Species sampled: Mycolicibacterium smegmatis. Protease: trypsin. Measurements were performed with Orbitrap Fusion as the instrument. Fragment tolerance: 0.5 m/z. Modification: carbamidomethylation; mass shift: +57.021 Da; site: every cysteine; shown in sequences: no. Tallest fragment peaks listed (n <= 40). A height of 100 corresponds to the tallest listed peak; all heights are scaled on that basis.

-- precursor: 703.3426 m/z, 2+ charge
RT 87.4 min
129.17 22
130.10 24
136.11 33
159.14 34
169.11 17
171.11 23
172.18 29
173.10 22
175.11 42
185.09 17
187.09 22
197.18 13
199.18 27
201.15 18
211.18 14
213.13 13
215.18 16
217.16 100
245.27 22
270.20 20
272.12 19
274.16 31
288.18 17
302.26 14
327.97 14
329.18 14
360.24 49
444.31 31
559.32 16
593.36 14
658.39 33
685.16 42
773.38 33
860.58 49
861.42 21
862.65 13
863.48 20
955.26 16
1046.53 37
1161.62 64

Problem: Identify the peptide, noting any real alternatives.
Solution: MLDWSDVDVAVR
Certainty: secure, 99%
Other candidates: n/a

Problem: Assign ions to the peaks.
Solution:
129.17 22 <unknown>
130.10 24 <unknown>
136.11 33 <unknown>
159.14 34 <imm. W>
169.11 17 <unknown>
171.11 23 <unknown>
172.18 29 <unknown>
173.10 22 <unknown>
175.11 42 <y1>
185.09 17 <unknown>
187.09 22 <unknown>
197.18 13 <unknown>
199.18 27 <unknown>
201.15 18 <unknown>
211.18 14 <unknown>
213.13 13 <unknown>
215.18 16 <unknown>
217.16 100 <a2>
245.27 22 <b2>
270.20 20 <unknown>
272.12 19 <unknown>
274.16 31 <y2>
288.18 17 <unknown>
302.26 14 <unknown>
327.97 14 <unknown>
329.18 14 <unknown>
360.24 49 <b3>
444.31 31 <y4>
559.32 16 <y5>
593.36 14 <unknown>
658.39 33 <y6>
685.16 42 <unknown>
773.38 33 <y7>
860.58 49 <y8>
861.42 21 <y8 isotope>
862.65 13 <unknown>
863.48 20 <unknown>
955.26 16 <unknown>
1046.53 37 <y9>
1161.62 64 <y10>

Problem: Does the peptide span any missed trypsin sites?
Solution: No, none.

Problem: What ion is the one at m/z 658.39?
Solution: m/z 658.39 is identified as y6, representing the last 6 residues (VDVAVR), charge 1+.